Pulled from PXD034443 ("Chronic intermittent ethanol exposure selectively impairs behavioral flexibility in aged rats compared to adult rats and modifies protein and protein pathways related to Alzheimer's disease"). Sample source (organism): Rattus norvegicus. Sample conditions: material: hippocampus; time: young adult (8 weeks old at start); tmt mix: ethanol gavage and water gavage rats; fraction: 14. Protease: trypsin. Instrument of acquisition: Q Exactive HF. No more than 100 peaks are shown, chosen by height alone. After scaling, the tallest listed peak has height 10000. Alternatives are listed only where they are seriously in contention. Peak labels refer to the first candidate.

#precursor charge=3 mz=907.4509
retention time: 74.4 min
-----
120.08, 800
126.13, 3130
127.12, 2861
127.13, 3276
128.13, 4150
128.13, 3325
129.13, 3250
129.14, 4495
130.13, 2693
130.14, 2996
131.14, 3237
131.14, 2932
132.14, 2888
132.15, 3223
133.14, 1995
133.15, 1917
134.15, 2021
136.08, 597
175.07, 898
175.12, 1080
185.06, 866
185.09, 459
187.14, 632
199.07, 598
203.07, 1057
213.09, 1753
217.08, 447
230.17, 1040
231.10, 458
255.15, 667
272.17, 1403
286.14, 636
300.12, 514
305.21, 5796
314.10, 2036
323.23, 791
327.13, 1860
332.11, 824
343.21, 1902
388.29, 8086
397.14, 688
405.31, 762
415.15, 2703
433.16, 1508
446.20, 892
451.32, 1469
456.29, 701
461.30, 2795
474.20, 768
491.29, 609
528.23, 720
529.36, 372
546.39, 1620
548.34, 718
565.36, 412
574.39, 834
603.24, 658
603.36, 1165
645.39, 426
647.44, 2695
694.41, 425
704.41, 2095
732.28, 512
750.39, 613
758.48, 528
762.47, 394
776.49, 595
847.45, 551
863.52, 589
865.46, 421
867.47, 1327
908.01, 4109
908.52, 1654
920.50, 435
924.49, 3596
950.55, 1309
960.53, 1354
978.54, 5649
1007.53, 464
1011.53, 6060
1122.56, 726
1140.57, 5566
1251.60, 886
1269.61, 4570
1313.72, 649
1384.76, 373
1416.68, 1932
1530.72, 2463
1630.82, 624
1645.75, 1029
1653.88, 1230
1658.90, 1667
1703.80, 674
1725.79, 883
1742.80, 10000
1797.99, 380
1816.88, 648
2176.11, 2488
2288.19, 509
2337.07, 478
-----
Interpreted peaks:
175.12,y1
272.17,y2
343.21,y3
456.29,y4
603.36,y5
704.41,y6
867.47,y7
924.49,y8
1011.53,y9
1140.57,y10
1269.61,y11
1416.68,y12
1530.72,y13
1645.75,y14
1742.80,y15
2288.19,y17
203.07,b2
332.11,b3
433.16,b4
978.54,b6
255.15,y2-NH3
1122.56,y10-H2O
1251.60,y11-H2O
1725.79,y15-NH3
185.06,b2-H2O
314.10,b3-H2O
415.15,b4-H2O
528.23,b5-H2O
960.53,b6-H2O
175.07,a2
950.55,a6
185.09,internal PD-CO
199.07,internal SE-H2O
213.09,internal PD
217.08,internal SE
231.10,internal ET
327.13,internal PDN
474.20,internal PDNF
546.39,internal LK(+304.21)
603.24,internal PDNFE
645.39,internal K(+304.21)PD
647.44,internal TLK(+304.21)
732.28,internal PDNFEE
758.48,internal LK(+304.21)PD
776.49,internal ETLK(+304.21)
120.08,immonium F
136.08,immonium Y
305.21,cleaved tag
126.13,reporter
127.12,reporter
127.13,reporter
128.13,reporter
128.13,reporter
129.13,reporter
129.14,reporter
130.13,reporter
130.14,reporter
131.14,reporter
131.14,reporter
132.14,reporter
132.15,reporter
133.14,reporter
133.15,reporter
134.15,reporter
Candidates, best first:
1. DSETLK(+304.21)PDNFEESGYTFIAPR | firm
Modifications: a TMTpro tag on K6
Formula: C115[13C]7H183N27[15N]2O41
Monoisotopic mass: 2719.3302 Da
Precursor error: +0.3 ppm
Explained intensity: 77%
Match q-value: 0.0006
Precursor neutral mass: 2719.331 Da
Residues whose order the peaks leave open: D1-S2, L5-K6